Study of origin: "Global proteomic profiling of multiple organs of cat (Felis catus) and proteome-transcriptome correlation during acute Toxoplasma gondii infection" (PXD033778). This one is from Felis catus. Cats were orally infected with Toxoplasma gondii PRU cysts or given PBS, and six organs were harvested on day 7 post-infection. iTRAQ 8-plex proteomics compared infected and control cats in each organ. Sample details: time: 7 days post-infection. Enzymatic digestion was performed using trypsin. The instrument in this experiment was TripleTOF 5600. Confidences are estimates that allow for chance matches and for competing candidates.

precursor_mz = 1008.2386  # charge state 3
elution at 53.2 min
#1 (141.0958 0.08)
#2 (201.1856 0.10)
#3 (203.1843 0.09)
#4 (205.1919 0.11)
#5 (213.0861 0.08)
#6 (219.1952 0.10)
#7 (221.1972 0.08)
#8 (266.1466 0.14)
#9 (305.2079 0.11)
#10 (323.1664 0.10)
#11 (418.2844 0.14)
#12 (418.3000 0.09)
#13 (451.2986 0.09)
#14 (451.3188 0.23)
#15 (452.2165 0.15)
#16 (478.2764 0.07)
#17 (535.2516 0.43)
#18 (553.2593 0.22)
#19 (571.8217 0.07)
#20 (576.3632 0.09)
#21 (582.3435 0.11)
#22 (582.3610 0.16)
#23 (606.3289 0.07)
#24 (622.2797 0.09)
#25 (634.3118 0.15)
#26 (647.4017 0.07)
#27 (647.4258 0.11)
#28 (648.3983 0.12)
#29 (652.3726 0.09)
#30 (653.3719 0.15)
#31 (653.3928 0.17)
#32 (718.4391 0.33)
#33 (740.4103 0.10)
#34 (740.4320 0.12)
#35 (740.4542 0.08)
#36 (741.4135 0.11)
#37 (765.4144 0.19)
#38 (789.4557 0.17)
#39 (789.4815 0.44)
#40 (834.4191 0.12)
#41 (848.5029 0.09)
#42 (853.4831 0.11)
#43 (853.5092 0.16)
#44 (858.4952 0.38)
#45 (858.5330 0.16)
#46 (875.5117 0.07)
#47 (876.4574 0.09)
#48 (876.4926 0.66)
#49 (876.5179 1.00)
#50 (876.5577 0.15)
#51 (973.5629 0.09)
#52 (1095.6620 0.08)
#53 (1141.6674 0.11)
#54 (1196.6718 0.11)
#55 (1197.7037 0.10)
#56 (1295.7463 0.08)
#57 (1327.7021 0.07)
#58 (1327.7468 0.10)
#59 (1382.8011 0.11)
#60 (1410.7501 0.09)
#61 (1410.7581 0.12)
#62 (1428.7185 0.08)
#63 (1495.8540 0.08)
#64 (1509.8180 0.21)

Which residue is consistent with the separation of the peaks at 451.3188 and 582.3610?
For a gap of 131.0422, the match is methionine (M), with residue mass 131.0405.

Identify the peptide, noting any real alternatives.
(itraq8)-LGTAAASPPAGETVISVTELISAMK(itraq8), secure

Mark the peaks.
451.3188  y1
582.3610  y2
653.3928  y3
740.4320  y4
853.5092  y5
1196.6718  y8
1295.7463  y9
1382.8011  y10
1495.8540  y11
848.5029  y13++
418.3000  b1
576.3632  b3
647.4017  b4
718.4391  b5
789.4815  b6
876.5179  b7
973.5629  b8
1141.6674  b10
1327.7021  b12
789.4557  y12-NH3++
858.4952  b7-H2O
1410.7501  b13-H2O
1509.8180  b14-H2O
452.2165  int(PPAGE)
553.2593  int(PPAGET)